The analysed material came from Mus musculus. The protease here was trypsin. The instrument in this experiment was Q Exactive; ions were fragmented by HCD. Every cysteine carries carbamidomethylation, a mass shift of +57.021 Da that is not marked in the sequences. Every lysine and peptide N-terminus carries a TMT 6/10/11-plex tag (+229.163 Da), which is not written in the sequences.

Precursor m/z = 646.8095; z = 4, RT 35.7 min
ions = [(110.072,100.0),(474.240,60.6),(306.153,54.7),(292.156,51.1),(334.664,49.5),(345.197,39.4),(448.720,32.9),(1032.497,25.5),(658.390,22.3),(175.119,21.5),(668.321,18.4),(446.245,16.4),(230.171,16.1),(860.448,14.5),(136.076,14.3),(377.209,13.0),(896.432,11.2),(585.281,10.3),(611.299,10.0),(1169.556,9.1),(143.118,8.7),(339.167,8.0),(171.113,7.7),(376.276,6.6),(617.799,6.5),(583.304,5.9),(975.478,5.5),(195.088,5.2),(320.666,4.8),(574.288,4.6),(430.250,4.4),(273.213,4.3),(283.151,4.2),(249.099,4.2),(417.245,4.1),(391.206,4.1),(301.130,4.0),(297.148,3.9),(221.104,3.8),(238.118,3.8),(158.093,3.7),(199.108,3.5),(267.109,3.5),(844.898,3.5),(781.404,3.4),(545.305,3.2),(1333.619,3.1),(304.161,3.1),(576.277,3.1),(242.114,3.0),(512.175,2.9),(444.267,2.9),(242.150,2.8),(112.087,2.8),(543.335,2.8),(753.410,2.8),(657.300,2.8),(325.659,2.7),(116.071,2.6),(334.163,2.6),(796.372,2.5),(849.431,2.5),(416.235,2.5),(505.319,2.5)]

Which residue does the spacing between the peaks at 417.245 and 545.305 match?
The gap comes to 128.060. The residue that fits is glutamine (Q), residue mass 128.059.

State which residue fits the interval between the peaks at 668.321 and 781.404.
With a residue mass of 113.084, leucine or isoleucine (L/I) matches the gap of 113.083.

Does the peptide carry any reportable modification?
The answer is no.

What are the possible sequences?
DEHGIDPTGTYHGDSDLQLER
Match confidence: 99%

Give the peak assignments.
175.12  y1
304.16  y2
417.25  y3
545.31  y4
658.39  y5
860.45  y7
975.48  y8
1032.50  y9
1169.56  y10
585.28  y10^2
796.37  y14^2
844.90  y15^2
345.20  b1
474.24  b2
611.30  b3
306.15  b3^2
668.32  b4
334.66  b4^2
781.40  b5
391.21  b5^2
896.43  b6
448.72  b6^2
576.28  b9^2
158.09  y1-NH3
297.15  b3-H2O^2
325.66  b4-H2O^2
617.80  b10-H2O^2
446.25  a2
583.30  a3
753.41  a5
143.12  internal GI-CO
171.11  internal GI
195.09  internal HG
199.11  internal PT
242.15  internal LQ
249.10  internal EH-H2O
267.11  internal EH
301.13  internal YH
657.30  internal PTGTYH
110.07  imm(H)
112.09  imm(R-NH3)
136.08  imm(Y)
230.17  tag ion